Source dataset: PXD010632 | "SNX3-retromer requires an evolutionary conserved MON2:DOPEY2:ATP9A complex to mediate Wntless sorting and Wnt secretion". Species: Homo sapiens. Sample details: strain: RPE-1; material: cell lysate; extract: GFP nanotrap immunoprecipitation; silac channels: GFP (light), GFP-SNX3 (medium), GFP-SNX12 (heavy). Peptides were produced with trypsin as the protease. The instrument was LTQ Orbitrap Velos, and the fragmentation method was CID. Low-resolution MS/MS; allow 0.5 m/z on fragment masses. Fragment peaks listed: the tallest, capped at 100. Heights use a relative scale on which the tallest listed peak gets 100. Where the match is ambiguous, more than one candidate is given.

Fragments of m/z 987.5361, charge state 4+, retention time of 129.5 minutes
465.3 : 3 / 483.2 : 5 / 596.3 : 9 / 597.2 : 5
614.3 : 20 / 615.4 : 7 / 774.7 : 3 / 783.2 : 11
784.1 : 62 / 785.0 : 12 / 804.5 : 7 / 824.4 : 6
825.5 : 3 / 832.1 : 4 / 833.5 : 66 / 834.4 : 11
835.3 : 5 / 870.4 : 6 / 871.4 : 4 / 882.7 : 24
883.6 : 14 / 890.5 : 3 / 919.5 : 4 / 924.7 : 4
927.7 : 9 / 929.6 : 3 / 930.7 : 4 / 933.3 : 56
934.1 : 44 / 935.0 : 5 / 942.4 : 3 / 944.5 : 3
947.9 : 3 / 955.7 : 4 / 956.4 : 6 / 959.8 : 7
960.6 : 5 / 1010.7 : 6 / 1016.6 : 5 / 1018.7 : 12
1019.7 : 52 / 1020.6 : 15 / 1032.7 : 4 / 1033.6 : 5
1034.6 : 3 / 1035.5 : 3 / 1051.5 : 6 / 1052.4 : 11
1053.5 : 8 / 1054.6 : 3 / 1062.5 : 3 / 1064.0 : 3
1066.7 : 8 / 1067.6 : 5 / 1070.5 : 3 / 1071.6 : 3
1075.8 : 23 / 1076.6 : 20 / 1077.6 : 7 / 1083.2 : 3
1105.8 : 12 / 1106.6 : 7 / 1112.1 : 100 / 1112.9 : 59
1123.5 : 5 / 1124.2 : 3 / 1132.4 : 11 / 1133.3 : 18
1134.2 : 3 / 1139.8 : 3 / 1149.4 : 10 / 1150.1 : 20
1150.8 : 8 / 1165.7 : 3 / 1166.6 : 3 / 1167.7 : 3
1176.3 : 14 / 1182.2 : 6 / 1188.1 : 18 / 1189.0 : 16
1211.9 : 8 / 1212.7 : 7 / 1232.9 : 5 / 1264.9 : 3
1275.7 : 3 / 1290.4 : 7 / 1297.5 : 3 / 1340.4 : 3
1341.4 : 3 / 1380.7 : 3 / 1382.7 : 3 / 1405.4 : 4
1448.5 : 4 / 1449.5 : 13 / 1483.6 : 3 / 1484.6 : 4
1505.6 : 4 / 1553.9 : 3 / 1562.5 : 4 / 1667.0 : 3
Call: VGSAADIPINISETDLSLLTATVVPPSGR(+10)EEPC(cam)LLK(+8)R(+10) (confidence 0.99)
Molecular formula: C152[13C]18H288N36[15N]10O57S
Share of listed intensity explained: 45%
Bond coverage: 15 of 36
Source protein: Filamin-A (FLNA, P21333)
Residues: 1965-2001
Measured neutral mass: 3946.115 Da
Residues whose order the peaks leave open: V1-A5, P8-I9, N10-I11, E13-T14, S17-L19, T20-V23, P25-R29, P32-R37
Annotated peaks:
804.5: y6
933.3: y7
1062.5: y8
784.1: y13^2
833.5: y14^2
1019.7: y18^2
1176.3: y21^2
1232.9: y22^2
1290.4: y23^2
1405.4: y25^2
1562.5: y28^2
1112.1: y30^3
1150.1: y31^3
1188.1: y32^3
614.3: b7
824.4: b9
1051.5: b11
1483.6: b15
483.2: b6-18
596.3: b7-18
1033.6: b11-18
615.4: b7 isotope
825.5: b9 isotope
1484.6: b15 isotope